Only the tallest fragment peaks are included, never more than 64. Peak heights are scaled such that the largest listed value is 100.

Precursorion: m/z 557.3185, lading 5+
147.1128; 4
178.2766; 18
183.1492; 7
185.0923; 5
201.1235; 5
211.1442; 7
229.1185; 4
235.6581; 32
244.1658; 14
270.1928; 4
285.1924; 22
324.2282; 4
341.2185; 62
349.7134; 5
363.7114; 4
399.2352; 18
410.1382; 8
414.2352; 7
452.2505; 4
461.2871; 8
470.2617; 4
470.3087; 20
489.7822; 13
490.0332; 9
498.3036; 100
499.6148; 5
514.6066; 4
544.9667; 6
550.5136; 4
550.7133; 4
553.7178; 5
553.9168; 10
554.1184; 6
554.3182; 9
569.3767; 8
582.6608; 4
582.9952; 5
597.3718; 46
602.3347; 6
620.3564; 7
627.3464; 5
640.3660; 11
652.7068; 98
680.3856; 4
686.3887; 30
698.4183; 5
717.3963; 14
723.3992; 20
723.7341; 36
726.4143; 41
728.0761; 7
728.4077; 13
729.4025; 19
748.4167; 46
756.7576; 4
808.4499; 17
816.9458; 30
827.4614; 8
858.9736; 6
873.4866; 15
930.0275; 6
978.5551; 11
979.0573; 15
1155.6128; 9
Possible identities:
- LREVVETPLLHPERFVNLGIEPPK (99%)
Mods: none
Elemental formula: C128H208N34O35
Theoretical neutral mass: 2781.5541 Da
Mass error: +0.7 ppm
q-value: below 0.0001
Neutral mass: 2781.556 Da
Explained peaks:
147.1128; 4 [y1+]
178.2766; 18 [n/a]
183.1492; 7 [internal PL-CO]
185.0923; 5 [n/a]
201.1235; 5 [internal EV-CO]
211.1442; 7 [internal PL]
229.1185; 4 [internal EV]
235.6581; 32 [n/a]
244.1658; 14 [y2+]
270.1928; 4 [b2+]
285.1924; 22 [n/a]
324.2282; 4 [internal PLL]
341.2185; 62 [y3+]
349.7134; 5 [n/a]
363.7114; 4 [b6++]
399.2352; 18 [b3+]
410.1382; 8 [n/a]
414.2352; 7 [b7++]
452.2505; 4 [y4-H2O+]
461.2871; 8 [internal PLLH]
470.2617; 4 [y4+]
470.3087; 20 [a4+]
489.7822; 13 [n/a]
490.0332; 9 [n/a]
498.3036; 100 [b4+]
499.6148; 5 [n/a]
514.6066; 4 [n/a]
544.9667; 6 [y14+++]
550.5136; 4 [n/a]
550.7133; 4 [n/a]
553.7178; 5 [parent-H2O^5]
553.9168; 10 [parent-NH3^5]
554.1184; 6 [parent-NH3^5 M+1]
554.3182; 9 [parent-NH3^5 M+2]
569.3767; 8 [a5+]
582.6608; 4 [y15+++]
582.9952; 5 [y15+++ M+1]
597.3718; 46 [b5+]
602.3347; 6 [n/a]
620.3564; 7 [y16+++]
627.3464; 5 [n/a]
640.3660; 11 [y6+]
652.7068; 98 [y17+++]
680.3856; 4 [n/a]
686.3887; 30 [y18+++]
698.4183; 5 [a6+]
717.3963; 14 [n/a]
723.3992; 20 [n/a]
723.7341; 36 [n/a]
726.4143; 41 [b6+]
728.0761; 7 [n/a]
728.4077; 13 [n/a]
729.4025; 19 [y19+++]
748.4167; 46 [y13++]
756.7576; 4 [n/a]
808.4499; 17 [n/a]
816.9458; 30 [y14++]
827.4614; 8 [b7+]
858.9736; 6 [n/a]
873.4866; 15 [y15++]
930.0275; 6 [y16++]
978.5551; 11 [y17++]
979.0573; 15 [y17++ M+1]
1155.6128; 9 [n/a]

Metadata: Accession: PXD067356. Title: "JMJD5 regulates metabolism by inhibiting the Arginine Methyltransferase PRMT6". Organisms in this study: Homo sapiens and Mus musculus. PAC digest on HILIC beads (KingFisher) with trypsin; nanoLC on 25 cm Aurora C18 column, 70 min gradient; Orbitrap Fusion Lumos, DIA mode (45 windows). Sample conditions: genotype: JMJD5 catalytically dead mutant. The protease here was trypsin. Instrument = Orbitrap Fusion Lumos; fragmentation = HCD.